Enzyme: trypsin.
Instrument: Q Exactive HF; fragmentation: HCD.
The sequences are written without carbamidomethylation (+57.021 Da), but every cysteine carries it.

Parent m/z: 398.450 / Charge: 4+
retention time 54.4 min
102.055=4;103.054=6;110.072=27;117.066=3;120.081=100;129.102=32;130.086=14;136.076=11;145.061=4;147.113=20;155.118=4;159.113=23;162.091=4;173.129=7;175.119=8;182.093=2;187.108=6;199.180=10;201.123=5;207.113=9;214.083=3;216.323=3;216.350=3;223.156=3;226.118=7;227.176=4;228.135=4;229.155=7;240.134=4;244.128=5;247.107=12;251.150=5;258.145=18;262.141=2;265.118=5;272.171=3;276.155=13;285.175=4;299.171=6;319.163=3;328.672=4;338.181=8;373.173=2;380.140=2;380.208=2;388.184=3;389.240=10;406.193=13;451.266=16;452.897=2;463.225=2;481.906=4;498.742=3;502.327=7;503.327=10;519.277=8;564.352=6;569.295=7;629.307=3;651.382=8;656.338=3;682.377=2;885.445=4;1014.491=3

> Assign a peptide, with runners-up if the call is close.
FSVDKEASAHISGDK [99%]

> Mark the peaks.
102.055 -> imm E | 110.072 -> imm H | 117.066 -> int(SG-CO) | 120.081 -> imm F | 129.102 -> y1-H2O+ | 130.086 -> y1-NH3+ | 145.061 -> int(SG) | 147.113 -> y1+ | 159.113 -> int(SV-CO) | 173.129 -> int(IS-CO) | 187.108 -> int(SV) | 201.123 -> int(IS) | 207.113 -> a2+ | 223.156 -> int(HI-CO) | 240.134 -> int(KE-H2O) | 244.128 -> y2-H2O+ | 251.150 -> int(HI) | 258.145 -> int(KE) | 262.141 -> y2+ | 319.163 -> y3+ | 328.672 -> y6++ | 338.181 -> int(HIS) | 373.173 -> int(DKE) | 388.184 -> y4-H2O+ | 406.193 -> y4+ | 452.897 -> y13+++ | 481.906 -> y14+++ | 498.742 -> y10-H2O++ | 519.277 -> y5+ | 629.307 -> y12++ | 656.338 -> y6+ | 885.445 -> y9+ | 1014.491 -> y10+